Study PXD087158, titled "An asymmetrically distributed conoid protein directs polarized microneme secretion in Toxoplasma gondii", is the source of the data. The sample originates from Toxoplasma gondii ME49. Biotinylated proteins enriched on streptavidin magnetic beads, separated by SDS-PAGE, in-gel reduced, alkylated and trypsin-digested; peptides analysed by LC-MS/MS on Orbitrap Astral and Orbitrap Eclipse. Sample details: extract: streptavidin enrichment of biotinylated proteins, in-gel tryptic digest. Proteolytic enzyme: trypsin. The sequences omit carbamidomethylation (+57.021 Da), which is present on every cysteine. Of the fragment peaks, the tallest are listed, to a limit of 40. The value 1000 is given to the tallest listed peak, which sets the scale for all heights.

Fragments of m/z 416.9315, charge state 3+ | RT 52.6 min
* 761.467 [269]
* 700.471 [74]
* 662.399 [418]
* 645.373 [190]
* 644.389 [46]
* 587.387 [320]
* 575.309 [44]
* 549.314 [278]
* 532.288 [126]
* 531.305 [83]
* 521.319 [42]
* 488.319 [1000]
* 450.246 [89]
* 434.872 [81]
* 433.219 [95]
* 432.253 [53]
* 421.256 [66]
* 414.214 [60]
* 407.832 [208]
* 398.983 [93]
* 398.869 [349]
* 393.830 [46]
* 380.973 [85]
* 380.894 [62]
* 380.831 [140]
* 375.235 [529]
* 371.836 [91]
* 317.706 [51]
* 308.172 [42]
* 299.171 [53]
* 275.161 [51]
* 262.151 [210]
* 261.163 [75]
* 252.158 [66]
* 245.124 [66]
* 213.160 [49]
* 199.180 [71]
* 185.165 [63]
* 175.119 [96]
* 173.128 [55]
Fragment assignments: 175.12 y1; 262.15 y2; 375.24 y3; 488.32 y4; 587.39 y5; 700.47 y6; 450.25 b4; 549.31 b5; 275.16 b5++; 662.40 b6; 761.47 b7; 245.12 y2-NH3; 433.22 b4-NH3; 531.31 b5-H2O; 532.29 b5-NH3; 644.39 b6-H2O; 645.37 b6-NH3; 521.32 a5; 185.17 int(VL-CO); 213.16 int(VL); 308.17 int(HAV); 421.26 int(LHAV)
Proposed peptide: QLHAVLVLLSR, probability 99%
Modifications: none
Formula: C57H101N17O14
Calculated mass: 1247.7714 Da
Bonds covered: 7 of 10
Source protein: Surface antigen repeat-containing protein (TGME49_213392, S8GRL1)
Organism: Toxoplasma gondii
Precursor neutral mass: 1247.773 Da